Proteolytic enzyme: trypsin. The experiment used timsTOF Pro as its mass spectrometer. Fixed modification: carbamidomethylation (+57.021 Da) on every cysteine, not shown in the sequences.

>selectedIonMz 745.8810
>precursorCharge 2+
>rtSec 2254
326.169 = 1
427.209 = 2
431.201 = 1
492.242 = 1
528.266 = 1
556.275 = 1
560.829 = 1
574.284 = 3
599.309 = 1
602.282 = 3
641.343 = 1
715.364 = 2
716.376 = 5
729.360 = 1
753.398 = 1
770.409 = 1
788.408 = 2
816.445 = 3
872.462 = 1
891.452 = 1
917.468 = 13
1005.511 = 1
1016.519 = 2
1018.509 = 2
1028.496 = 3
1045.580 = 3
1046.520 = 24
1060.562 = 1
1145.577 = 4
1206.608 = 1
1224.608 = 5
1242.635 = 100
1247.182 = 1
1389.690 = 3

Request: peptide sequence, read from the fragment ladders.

With m/z 745.8810 and charge 2+, the precursor has a neutral mass of 1489.747 Da.

y ladder from the C-terminus, baseline water + proton = 19.018:
y 602.282: +583.264 = a gap of unknown composition
y 715.364: +113.082 = L/I
y 917.468: +202.104 = maybe T + T
y 1046.520: +129.052 = E
y 1145.577: +99.057 = V
y 1242.635: +97.058 = P
y 1389.690: +147.055 = F
MH+ - last y ion: 101.06 = T

That gives TFPVE[202.104]L[583.264]; these steps do not settle the rest. L is written for L/I.

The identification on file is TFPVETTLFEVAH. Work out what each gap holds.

- TT: calculated 202.095, observed 202.104
- FEVAH: calculated 583.275, observed 583.264
Calculated mass 1489.745 Da; observed 1489.747 Da.

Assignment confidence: very strong
Fragment annotation: 326.17 is internal PVE | 528.27 is internal PVETT | 556.28 is b5-H2O | 574.28 is b5 | 602.28 is y5 | 641.34 is internal PVETTL | 715.36 is y6 | 917.47 is y8 | 1018.51 is b9-H2O | 1028.50 is y9-H2O | 1046.52 is y9 | 1145.58 is y10 | 1224.61 is y11-H2O | 1242.64 is y11 | 1389.69 is y12